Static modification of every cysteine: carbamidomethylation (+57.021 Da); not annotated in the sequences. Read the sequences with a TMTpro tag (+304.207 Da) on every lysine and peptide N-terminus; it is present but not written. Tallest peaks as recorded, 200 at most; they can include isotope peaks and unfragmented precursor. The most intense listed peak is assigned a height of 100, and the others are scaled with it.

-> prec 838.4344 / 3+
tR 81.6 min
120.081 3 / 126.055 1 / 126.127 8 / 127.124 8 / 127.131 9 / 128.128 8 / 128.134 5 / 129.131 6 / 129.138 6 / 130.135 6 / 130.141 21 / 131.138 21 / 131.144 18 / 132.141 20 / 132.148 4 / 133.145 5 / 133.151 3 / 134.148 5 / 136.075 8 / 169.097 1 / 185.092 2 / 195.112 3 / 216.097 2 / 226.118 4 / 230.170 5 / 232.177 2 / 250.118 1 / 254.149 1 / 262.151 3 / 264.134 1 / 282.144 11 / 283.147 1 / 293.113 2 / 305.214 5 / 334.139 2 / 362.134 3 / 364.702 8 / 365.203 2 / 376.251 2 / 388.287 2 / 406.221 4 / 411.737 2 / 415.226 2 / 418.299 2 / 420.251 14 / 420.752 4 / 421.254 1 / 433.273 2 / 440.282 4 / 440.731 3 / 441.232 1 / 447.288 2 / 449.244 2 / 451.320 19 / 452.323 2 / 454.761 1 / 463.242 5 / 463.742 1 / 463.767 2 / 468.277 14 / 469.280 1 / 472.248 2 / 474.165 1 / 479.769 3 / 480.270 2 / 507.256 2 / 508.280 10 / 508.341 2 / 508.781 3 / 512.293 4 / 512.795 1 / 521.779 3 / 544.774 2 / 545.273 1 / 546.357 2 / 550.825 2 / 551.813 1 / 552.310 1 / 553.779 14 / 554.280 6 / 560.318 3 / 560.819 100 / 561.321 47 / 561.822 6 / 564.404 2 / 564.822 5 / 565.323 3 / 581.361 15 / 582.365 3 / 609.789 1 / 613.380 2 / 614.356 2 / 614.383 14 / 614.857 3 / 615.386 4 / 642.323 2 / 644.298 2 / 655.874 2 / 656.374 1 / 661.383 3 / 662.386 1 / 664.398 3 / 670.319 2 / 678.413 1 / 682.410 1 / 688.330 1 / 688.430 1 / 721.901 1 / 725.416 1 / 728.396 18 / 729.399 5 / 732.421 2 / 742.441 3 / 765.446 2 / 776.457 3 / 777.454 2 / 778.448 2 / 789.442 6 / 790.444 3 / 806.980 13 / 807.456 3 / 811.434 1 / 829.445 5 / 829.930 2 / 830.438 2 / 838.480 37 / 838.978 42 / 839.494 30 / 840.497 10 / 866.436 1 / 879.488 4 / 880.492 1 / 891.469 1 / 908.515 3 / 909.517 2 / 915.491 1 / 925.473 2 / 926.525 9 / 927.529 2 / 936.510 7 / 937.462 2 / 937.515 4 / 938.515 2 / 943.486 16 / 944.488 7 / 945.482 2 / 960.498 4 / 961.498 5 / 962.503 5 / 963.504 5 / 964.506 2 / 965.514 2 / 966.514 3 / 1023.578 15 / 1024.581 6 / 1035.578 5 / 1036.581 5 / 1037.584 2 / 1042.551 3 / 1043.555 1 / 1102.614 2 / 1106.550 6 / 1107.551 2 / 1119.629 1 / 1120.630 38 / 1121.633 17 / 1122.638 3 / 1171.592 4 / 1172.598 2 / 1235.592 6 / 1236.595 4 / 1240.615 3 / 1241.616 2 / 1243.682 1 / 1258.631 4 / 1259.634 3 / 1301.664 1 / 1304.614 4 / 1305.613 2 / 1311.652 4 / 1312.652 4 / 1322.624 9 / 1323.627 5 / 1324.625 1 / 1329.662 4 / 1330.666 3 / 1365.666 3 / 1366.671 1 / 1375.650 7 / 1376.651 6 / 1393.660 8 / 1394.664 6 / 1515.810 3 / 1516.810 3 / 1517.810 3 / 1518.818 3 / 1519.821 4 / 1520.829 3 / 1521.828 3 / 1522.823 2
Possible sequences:
1. YLM(+15.99)TNYESAPPSPQYK, 99%
Modifications: oxidation on M3
Mass error: +0.3 ppm
Bond coverage: 15 of 15
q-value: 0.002
Source protein: Gamma-glutamylcyclotransferase (GGCT, O75223)
Position in protein: 125-140
Species: Homo sapiens
Neutral mass: 2512.281 Da
Fragment matches: 126.127: tag reporter; 127.124: tag reporter; 127.131: tag reporter; 128.128: tag reporter; 128.134: tag reporter; 129.131: tag reporter; 129.138: tag reporter; 130.135: tag reporter; 130.141: tag reporter; 131.138: tag reporter; 131.144: tag reporter; 132.141: tag reporter; 132.148: tag reporter; 133.145: tag reporter; 133.151: tag reporter; 134.148: tag reporter; 136.075: immonium Y; 169.097: internal AP; 185.092: internal PS; 195.112: internal PP; 216.097: internal TN; 226.118: internal PQ; 264.134: internal PPS-H2O; 282.144: internal PPS; 283.147: internal PPS isotope; 293.113: internal YE; 305.214: intact tag; 411.737: y_4-NH3 2+; 420.251: y_4 2+; 420.752: y_4 2+ isotope; 421.254: y_4 2+ 2nd isotope; 440.282: a_1; 451.320: y_1; 452.323: y_1 isotope; 454.761: y_5-H2O 2+; 463.767: y_5 2+; 468.277: b_1; 469.280: b_1 isotope; 507.256: internal PPSPQ; 512.293: y_6 2+; 512.795: y_6 2+ isotope; 551.813: y_7-H2O 2+; 552.310: y_7-H2O 2+ isotope; 560.819: y_7 2+; 561.321: y_7 2+ isotope; 561.822: y_7 2+ 2nd isotope; 581.361: b_2; 582.365: b_2 isotope; 614.383: y_2; 615.386: y_2 isotope; 664.398: b_3-CH4SO; 670.319: internal PPSPQY; 725.416: y_3-NH3; 728.396: b_3; 729.399: b_3 isotope; 742.441: y_3; 765.446: b_4-CH4SO; 811.434: b_4-H2O; 829.445: b_4; 879.488: b_5-CH4SO; 880.492: b_5-CH4SO isotope; 908.515: y_5-H2O; 909.517: y_5-H2O isotope; 915.491: a_5; 925.473: b_5-H2O; 926.525: y_5; 927.529: y_5 isotope; 943.486: b_5; 944.488: b_5 isotope; 1023.578: y_6; 1024.581: y_6 isotope; 1042.551: b_6-CH4SO; 1043.555: b_6-CH4SO isotope; 1102.614: y_7-H2O; 1106.550: b_6; 1107.551: b_6 isotope; 1120.630: y_7; 1121.633: y_7 isotope; 1122.638: y_7 2nd isotope; 1171.592: b_7-CH4SO; 1172.598: b_7-CH4SO isotope; 1235.592: b_7; 1236.595: b_7 isotope; 1258.631: b_8-CH4SO; 1259.634: b_8-CH4SO isotope; 1304.614: b_8-H2O; 1305.613: b_8-H2O isotope; 1322.624: b_8; 1323.627: b_8 isotope; 1324.625: b_8 2nd isotope; 1329.662: b_9-CH4SO; 1330.666: b_9-CH4SO isotope; 1365.666: a_9; 1366.671: a_9 isotope; 1375.650: b_9-H2O; 1376.651: b_9-H2O isotope; 1393.660: b_9; 1394.664: b_9 isotope

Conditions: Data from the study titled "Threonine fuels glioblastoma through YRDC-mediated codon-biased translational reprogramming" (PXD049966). The sample was taken from Homo sapiens. Cell pellets lysed in NP-40 buffer with protease and phosphatase inhibitors; 50 µg protein trypsin-digested, TMTpro labelled, fractionated, and analysed on an Orbitrap Fusion Lumos with MS2 acquisition. Experimental condition: strain: GSC456; material: glioblastoma stem cells; health: glioblastoma; fraction: 04. Peptides were produced with trypsin as the protease. The measurements used Orbitrap Fusion Lumos as the mass spectrometer and HCD for fragmentation.